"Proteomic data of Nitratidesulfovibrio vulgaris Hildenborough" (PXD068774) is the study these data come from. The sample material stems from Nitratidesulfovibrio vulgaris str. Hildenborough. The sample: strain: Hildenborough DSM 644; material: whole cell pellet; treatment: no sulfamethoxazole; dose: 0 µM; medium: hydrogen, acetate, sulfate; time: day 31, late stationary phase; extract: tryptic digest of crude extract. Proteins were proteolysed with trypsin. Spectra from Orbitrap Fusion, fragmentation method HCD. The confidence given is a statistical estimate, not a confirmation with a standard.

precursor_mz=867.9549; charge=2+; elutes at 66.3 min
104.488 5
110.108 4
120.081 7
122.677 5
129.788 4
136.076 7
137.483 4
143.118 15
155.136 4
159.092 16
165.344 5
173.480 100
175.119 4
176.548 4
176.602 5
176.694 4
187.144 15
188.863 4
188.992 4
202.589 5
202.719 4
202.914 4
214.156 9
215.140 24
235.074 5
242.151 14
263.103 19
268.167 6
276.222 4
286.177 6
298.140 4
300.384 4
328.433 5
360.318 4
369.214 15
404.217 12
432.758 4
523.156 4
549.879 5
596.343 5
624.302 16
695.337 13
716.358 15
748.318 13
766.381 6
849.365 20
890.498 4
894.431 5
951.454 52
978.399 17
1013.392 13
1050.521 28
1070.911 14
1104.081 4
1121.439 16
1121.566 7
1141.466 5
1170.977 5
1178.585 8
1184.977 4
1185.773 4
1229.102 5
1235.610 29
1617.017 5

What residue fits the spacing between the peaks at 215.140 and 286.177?
The gap amounts to 71.037; the matching residue is alanine (A) at residue mass 71.037.

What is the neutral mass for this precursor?
Applying (m/z − 1.00728) × 2 yields 1733.895 Da.

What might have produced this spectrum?
TLATLGGAVGGAAAGYAGEK - very strong, 99%

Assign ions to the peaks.
136.08  Imm-Y
187.14  a2
215.14  b2
268.17  b3-H2O
286.18  b3
369.21  b4-H2O
404.22  y4
596.34  b7-H2O
624.30  y6
695.34  y7
716.36  y17-H2O++
766.38  y8
894.43  y10
951.45  y11
1050.52  y12
1121.57  y13
1178.59  y14
1235.61  y15

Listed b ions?
b2 and b3.

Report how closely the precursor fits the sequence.
Calculation gives m/z 867.9547, hence an error of +0.2 ppm.